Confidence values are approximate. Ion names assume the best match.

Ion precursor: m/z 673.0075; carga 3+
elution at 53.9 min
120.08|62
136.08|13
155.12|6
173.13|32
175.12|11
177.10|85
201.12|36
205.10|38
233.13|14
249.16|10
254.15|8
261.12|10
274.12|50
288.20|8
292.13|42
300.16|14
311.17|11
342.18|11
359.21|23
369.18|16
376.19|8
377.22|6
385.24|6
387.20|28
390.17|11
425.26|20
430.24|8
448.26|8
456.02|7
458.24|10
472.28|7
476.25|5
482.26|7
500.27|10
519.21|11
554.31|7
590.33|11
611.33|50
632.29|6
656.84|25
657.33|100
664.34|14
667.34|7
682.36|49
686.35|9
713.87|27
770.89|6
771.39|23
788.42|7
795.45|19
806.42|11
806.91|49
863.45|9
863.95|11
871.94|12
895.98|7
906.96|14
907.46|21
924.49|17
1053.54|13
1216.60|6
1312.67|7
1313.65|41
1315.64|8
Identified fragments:
  175.12 y1 +R
  288.20 y2 +L
  425.26 y3 +H
  554.31 y4 +E
  611.33 y5 +G
  682.36 y6 +A
  795.45 y7 +I
  924.49 y8 +E
  1053.54 y9 +Q(deam)
  1216.60 y10 +Y
  1313.65 y11 +P
  657.33 y11++
  713.87 y12++ +I
  771.39 y13++ +D
  806.91 y14++ +A
  863.45 y15++ +L
  906.96 y16++ +S
  205.10 b2 +GF
  292.13 b3 +S
  476.25 b5 +LA
  907.46 y8-NH3
  274.12 b3-H2O
  458.24 b5-H2O
  686.35 b7-H2O
  177.10 a2
  448.26 a5
  173.13 int(SL-CO)
  201.12 int(SL)
  233.13 int(PY-CO)
  261.12 int(PY)
  300.16 int(LAD)
  390.17 int(PYQ(deam))
  519.21 int(PYQ(deam)E)
  632.29 int(PYQ(deam)EI)
  120.08 Imm-F
  136.08 Imm-Y
Best hit: GFSLADIPYQ(deam)EIAGEHLR
Certainty: very high
Elemental formula: C91H137N23O29
Theoretical neutral mass: 2015.9953 Da
Matched intensity: 76%
Bonds covered: 16 of 17
Protein: Glypican-6 (GPC6, Q9Y625)
Residues the ladder does not order: G1-F2

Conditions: Material from Homo sapiens was analysed. Protein digestion was performed with trypsin. The method of fragmentation was HCD.